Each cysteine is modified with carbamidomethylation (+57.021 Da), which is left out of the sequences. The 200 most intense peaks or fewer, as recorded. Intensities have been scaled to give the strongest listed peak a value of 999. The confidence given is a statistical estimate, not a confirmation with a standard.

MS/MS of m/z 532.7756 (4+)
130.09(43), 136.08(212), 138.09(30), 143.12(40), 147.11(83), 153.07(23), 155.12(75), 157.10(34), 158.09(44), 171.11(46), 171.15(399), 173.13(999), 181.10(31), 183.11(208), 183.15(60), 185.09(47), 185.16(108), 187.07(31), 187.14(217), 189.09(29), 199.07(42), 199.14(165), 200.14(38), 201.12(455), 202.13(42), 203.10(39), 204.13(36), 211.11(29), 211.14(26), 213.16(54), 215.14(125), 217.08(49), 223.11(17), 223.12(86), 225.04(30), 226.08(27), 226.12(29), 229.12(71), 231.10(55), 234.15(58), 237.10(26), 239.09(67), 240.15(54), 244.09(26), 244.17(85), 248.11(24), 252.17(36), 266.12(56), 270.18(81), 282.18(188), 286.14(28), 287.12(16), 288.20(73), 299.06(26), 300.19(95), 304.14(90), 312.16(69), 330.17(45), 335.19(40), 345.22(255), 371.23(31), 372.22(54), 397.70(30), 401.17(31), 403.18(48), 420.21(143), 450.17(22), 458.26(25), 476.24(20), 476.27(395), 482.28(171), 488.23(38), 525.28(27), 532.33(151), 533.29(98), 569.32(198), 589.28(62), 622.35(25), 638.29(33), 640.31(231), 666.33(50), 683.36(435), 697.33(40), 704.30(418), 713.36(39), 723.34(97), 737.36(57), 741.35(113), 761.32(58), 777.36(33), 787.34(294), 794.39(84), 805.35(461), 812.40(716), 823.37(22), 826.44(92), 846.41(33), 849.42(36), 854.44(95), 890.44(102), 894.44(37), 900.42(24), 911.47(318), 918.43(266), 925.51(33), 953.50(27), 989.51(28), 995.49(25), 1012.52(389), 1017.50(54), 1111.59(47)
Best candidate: M[Oxidation]RPSTDTLVVTVENSHGLR (99%)
Elemental formula: C88H150N28O31S
Intensity explained: 75%
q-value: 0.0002
Organism: Equus caballus
Observed mass: 2127.073 Da
Residues the ladder does not order: M1-R2, P3-S4, L18-R19
Fragment assignments:
* 143.12 = int(GL-CO)
* 157.10 = int(PS-CO)
* 158.09 = y1-NH3
* 171.11 = int(GL)
* 171.15 = int(VV-CO)
* 173.13 = int(VT-CO)
* 183.11 = int(VT-H2O)
* 185.09 = int(PS)
* 185.16 = int(LV-CO)
* 187.14 = int(TL-CO)
* 189.09 = int(ST)
* 199.07 = int(TD-H2O)
* 199.14 = int(VV)
* 201.12 = int(VT)
* 202.13 = int(VT) iso1
* 211.11 = int(VE-H2O)
* 213.16 = int(LV)
* 215.14 = int(TL)
* 217.08 = int(TD)
* 226.08 = int(EN-H2O)
* 229.12 = int(VE)
* 240.15 = b2-CH4SO
* 244.09 = int(EN)
* 282.18 = int(VVT-H2O)
* 286.14 = int(PST)
* 287.12 = b2-NH3
* 288.20 = y2
* 300.19 = int(VVT)
* 304.14 = b2
* 312.16 = int(DTL-H2O)
* 330.17 = int(DTL)
* 345.22 = y3
* 397.70 = y7-H2O^2
* 401.17 = int(PSTD)
* 403.18 = b7^2
* 482.28 = y4
* 488.23 = b4
* 525.28 = b5-CH4SO
* 569.32 = y5
* 589.28 = b5
* 640.31 = b6-CH4SO
* 666.33 = y6-NH3
* 683.36 = y6
* 704.30 = b6
* 741.35 = b7-CH4SO
* 777.36 = a7
* 787.34 = b7-H2O
* 794.39 = y7-H2O
* 805.35 = b7
* 812.40 = y7
* 854.44 = b8-CH4SO
* 890.44 = a8
* 894.44 = y8-NH3
* 900.42 = b8-H2O
* 911.47 = y8
* 918.43 = b8
* 953.50 = b9-CH4SO
* 989.51 = a9
* 995.49 = y9-NH3
* 1012.52 = y9
* 1017.50 = b9
* 1111.59 = y10

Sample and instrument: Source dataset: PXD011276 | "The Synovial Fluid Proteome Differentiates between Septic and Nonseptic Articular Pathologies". Material from Equus caballus was analysed. Sample details: material: synovial fluid; health: osteochondrosis; extract: ProteoMiner low-abundance protein enrichment, on-bead tryptic digest. Digestion enzyme: trypsin. Acquired on Q Exactive.